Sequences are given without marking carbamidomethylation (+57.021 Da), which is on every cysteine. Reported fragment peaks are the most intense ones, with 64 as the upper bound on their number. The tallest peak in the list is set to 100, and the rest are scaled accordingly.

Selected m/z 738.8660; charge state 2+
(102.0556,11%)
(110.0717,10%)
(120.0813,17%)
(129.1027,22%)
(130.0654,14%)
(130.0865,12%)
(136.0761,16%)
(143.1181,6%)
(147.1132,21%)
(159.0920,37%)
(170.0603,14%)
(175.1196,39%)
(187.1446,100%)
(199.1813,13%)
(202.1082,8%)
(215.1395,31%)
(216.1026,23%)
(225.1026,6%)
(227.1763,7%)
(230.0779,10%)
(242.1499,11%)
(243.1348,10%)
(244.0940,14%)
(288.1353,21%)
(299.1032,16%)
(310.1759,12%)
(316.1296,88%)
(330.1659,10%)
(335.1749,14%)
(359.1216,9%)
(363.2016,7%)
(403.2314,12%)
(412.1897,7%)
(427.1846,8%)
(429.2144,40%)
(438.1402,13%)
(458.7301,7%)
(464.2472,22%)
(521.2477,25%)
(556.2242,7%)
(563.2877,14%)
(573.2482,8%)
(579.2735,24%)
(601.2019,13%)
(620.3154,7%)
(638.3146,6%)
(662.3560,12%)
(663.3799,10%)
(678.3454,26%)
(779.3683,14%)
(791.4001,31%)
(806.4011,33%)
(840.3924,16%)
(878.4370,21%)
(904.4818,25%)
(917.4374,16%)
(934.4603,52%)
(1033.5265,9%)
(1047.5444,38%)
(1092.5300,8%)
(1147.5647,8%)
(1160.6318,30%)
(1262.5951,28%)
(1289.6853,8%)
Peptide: TLDNEIEVVEGMK - 0.99
Modified residues: none | Theoretical neutral mass: 1475.7178 Da | Precursor mass error: -0.2 ppm | Bond coverage: 9 of 12 | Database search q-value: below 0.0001 | Protein match: Uncharacterized protein (Esi_0161_0060, D7FLV5) | Residues: 204-216 | Precursor neutral mass: 1475.717 Da
Labelled peaks: 147.1132 -> y1, 335.1749 -> y3, 563.2877 -> y5, 662.3560 -> y6, 791.4001 -> y7, 904.4818 -> y8, 1033.5265 -> y9, 1147.5647 -> y10, 1262.5951 -> y11, 215.1395 -> b2, 330.1659 -> b3, 573.2482 -> b5, 129.1027 -> y1-H2O, 130.0865 -> y1-NH3, 427.1846 -> b4-NH3, 556.2242 -> b5-NH3, 187.1446 -> a2, 359.1216 -> internal DNE, 102.0556 -> imm E
Further peaks fit a co-eluting peptide: WELLQQVDTSTR, charge 2, m/z 738.38; its peaks: 175.1196 -> y1, 316.1296 -> b2, 363.2016 -> y3, 429.2144 -> b3, 464.2472 -> y4, 579.2735 -> y5, 678.3454 -> y6, 806.4011 -> y7, 934.4603 -> y8, 1047.5444 -> y9, 1160.6318 -> y10

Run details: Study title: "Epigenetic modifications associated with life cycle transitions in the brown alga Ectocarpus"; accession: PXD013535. The sample analysed here came from Ectocarpus siliculosus. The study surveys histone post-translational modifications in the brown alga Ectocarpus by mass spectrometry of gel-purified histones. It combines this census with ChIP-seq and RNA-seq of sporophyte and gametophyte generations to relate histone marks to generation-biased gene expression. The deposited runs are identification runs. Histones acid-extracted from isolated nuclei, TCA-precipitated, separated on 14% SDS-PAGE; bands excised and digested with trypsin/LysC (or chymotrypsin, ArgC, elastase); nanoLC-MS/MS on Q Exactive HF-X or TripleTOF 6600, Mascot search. Sample conditions: strain: Ec32; material: histones from isolated nuclei; extract: acid-extracted histones, SDS-PAGE gel band, protease digest. Cleavage enzyme: trypsin. Measured on Q Exactive HF-X (HCD).